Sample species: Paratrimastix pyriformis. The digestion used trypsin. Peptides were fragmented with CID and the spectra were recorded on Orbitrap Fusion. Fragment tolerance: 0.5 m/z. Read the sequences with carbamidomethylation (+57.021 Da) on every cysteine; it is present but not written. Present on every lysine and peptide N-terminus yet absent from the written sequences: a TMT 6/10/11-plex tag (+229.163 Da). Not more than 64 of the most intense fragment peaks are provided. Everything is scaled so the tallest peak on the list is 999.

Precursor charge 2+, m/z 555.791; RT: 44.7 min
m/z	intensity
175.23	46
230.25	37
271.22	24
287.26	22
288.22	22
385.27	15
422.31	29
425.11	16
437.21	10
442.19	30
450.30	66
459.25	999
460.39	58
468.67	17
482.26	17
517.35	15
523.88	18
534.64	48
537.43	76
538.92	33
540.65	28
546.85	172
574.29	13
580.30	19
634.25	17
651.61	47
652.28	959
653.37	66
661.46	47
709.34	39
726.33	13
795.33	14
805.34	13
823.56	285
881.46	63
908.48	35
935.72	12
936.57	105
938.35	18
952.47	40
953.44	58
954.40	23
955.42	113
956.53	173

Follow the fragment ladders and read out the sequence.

Charge 2+ and m/z 555.791 put the neutral mass of the precursor at 1109.567 Da.

Series: y; read from: C-terminus; start: water plus a proton (19.018):
y1 175.23: +156.21 = R
y 459.25: +284.02 = a gap (could be F + H, or H + M(+15.99), or Q + R, in either order)
y 661.46: +202.21 = a gap (could be A + M, or D + S, or T + T, in either order)
From the last y ion to the intact peptide (MH+): 449.11 = a gap (could be G + Y, after taking off the terminal +229.16, in either order)

b series, N-terminal end first, starting from the mass of a proton (1.007):
b1 287.26: +286.25 = G with the terminal +229.16
b2 450.30: +163.04 = Y
b3 537.43: +87.13 = S
b4 652.28: +114.85 = D
b5 709.34: +57.06 = G
b6 823.56: +114.22 = N
b7 936.57: +113.01 = L/I
Mass difference, last b ion to MH+ minus H2O: 155.99 = R

The matching sequence is GYSDGNIR, which has a calculated mass of 1109.567 Da. Telling L from I takes more than these masses.

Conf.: very high, 99%
Explained peaks: 175.23 -> y1, 230.25 -> y4++, 271.22 -> y2-NH3, 287.26 -> b1, 422.31 -> a2, 450.30 -> b2, 459.25 -> y4, 460.39 -> y4 isotope, 537.43 -> b3, 546.85 -> p-H2O++, 652.28 -> b4, 653.37 -> b4 isotope, 661.46 -> y6, 709.34 -> b5, 823.56 -> b6, 908.48 -> a7, 936.57 -> b7